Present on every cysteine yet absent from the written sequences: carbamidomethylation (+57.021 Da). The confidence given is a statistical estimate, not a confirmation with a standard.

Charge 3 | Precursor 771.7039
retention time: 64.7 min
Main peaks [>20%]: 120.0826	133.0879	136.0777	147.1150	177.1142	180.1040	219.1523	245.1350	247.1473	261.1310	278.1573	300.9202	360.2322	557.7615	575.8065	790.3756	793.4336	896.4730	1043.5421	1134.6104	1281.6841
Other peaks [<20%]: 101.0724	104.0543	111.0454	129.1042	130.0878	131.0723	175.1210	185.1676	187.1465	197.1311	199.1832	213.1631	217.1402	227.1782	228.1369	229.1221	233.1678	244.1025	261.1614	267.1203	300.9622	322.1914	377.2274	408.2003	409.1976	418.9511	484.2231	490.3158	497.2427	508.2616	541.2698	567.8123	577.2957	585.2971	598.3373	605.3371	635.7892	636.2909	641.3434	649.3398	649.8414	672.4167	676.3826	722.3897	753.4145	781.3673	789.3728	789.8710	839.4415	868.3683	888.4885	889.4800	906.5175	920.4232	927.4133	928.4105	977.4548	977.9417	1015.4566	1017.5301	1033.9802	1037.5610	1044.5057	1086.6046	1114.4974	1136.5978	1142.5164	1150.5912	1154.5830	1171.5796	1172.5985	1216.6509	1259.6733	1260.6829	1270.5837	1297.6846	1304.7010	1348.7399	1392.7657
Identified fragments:
| m/z | ion |
|---|---|
| 219.1523 | a2 |
| 120.0826 | F immonium |
| 247.1473 | b2 |
| 261.1310 | y2-NH3 |
| 278.1573 | y2 |
| 136.0777 | Y immonium |
| 147.1150 | y1 |
| 360.2322 | b3 |
| 1043.5421 | y9 |
| 896.4730 | y8 |
| 676.3826 | y6 |
| 490.3158 | y4 |
| 129.1042 | y1-H2O |
| 377.2274 | y3 |
| 130.0878 | y1-NH3 |
| 101.0724 | Q immonium |
| 605.3371 | y5 |
| 104.0543 | M immonium |
| 1171.5796 | y10 |
| 1142.5164 | b10 |
| 1154.5830 | y10-NH3 |
| 977.4548 | y17 2+ |
| 1033.9802 | y18 2+ |
| 839.4415 | y7 |
| 577.2957 | y10-H2O 2+ |
| 1270.5837 | b11 |
Sequences that fit:
- VFLVCDPGMVQFGYADLVMK with an aluminium ion in place of three protons (+23.958 Da) (unlocalised) - strong, 90%

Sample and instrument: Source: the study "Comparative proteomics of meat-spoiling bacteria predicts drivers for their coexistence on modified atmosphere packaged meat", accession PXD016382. Cleavage enzyme: trypsin. Acquisition details: instrument Q Exactive HF-X, fragmentation HCD.